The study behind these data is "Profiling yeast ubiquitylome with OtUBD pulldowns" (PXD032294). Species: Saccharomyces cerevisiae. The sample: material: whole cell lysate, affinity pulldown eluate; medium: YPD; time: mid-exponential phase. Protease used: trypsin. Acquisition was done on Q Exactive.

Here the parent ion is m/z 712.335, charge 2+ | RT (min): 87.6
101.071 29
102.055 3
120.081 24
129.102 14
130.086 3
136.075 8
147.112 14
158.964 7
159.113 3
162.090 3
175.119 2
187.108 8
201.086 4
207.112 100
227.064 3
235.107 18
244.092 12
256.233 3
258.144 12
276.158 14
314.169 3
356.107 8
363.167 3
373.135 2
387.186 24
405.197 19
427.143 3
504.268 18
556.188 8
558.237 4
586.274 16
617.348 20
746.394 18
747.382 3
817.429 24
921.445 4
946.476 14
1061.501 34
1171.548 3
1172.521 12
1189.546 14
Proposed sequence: SFQDEAELVEEK
ID confidence: almost certain, 99%
Runners-up: none found
Mods: none
Molecular formula: C61H94N14O25
Share of listed intensity explained: 88%
Bond coverage: 10 of 11
Protein: DNA-directed RNA polymerase III subunit RPC3 (RPC82, P32349)
Location: 344-355
Protein's organism: Saccharomyces cerevisiae
Residues whose order the peaks leave open: S1-F2
Identified fragments:
imm. Q: 101.071
imm. E: 102.055
imm. F: 120.081
y1-H2O: 129.102
y1-NH3: 130.086
y1: 147.112
internal EA: 201.086
a2: 207.112
b2: 235.107
internal QD: 244.092
y2-H2O: 258.144
y2: 276.158
internal AEL: 314.169
b3: 363.167
internal QDE: 373.135
y3-H2O: 387.186
y3: 405.197
y4: 504.268
y10-H2O^2+: 586.274
y5: 617.348
y6: 746.394
y7: 817.429
y8: 946.476
y9: 1061.501
y10-H2O: 1171.548
y10-NH3: 1172.521
y10: 1189.546